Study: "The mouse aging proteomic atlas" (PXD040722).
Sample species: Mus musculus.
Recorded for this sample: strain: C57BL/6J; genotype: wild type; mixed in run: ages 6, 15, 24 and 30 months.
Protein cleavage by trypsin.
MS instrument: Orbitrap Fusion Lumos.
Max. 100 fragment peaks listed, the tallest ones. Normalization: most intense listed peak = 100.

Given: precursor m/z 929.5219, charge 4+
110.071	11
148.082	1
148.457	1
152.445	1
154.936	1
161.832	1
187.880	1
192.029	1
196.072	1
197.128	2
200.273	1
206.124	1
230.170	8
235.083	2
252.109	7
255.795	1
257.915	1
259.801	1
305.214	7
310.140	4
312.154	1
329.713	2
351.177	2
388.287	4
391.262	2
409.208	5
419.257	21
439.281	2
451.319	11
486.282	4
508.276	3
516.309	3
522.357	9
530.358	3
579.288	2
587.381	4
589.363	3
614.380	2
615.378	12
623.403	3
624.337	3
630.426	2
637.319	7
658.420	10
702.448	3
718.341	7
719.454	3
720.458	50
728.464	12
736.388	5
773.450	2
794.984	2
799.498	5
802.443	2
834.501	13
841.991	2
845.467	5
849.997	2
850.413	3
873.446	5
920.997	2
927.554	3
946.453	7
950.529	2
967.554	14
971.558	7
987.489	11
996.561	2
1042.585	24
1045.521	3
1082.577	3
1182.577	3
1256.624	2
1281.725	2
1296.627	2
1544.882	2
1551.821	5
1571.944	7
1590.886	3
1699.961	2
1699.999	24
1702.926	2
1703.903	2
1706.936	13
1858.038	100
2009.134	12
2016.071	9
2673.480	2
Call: (tmtpro)-NPVIAQDPK(tmtpro)QPPDPPVDVEVHNPTAK(tmtpro)
P(correct): 0.99
Other candidates: nothing close
Modified residues: a TMTpro tag on the N-terminus, a TMTpro tag on K9 and a TMTpro tag on K26
Molecular formula: C148[13C]21H271N37[15N]6O49
Calculated monoisotopic mass: 3714.0562 Da
Taxon: Mus musculus
Measured neutral mass: 3714.058 Da
Order not fixed by the main ion series: P8-K9, P11-D13, P14-V20
Matched peaks: y1 at 451.319, y2 at 522.357, y3 at 623.403, y4 at 720.458, y5 at 834.501, y6 at 971.558, y6^2 at 486.282, y13 at 1706.936, y16 at 2016.071, y19 at 2673.480, b1 at 419.257, b2 at 516.309, b3 at 615.378, b4 at 728.464, b5 at 799.498, b6 at 927.554, b7 at 1042.585, b9 at 1571.944, b10 at 1699.999, b13 at 2009.134, y4-H2O at 702.448, y13-NH3^2 at 845.467, b10-NH3^2 at 841.991, b13-NH3^2 at 996.561, a1 at 391.262, a3 at 587.381, precursor^2 at 1858.038, int(PV) at 197.128, int(HN) at 252.109, int(PPD) at 310.140, int(PVD) at 312.154, int(VHN) at 351.177, int(DPPV) at 409.208, int(PPVDV) at 508.276, int(PVIAQD) at 624.337, int(PPVDVE) at 637.319, int(PK(tmtpro)Q) at 658.420, int(QDPK(tmtpro)) at 773.450, int(PK(tmtpro)QPPD) at 967.554, Imm-H at 110.071, tag ion at 305.214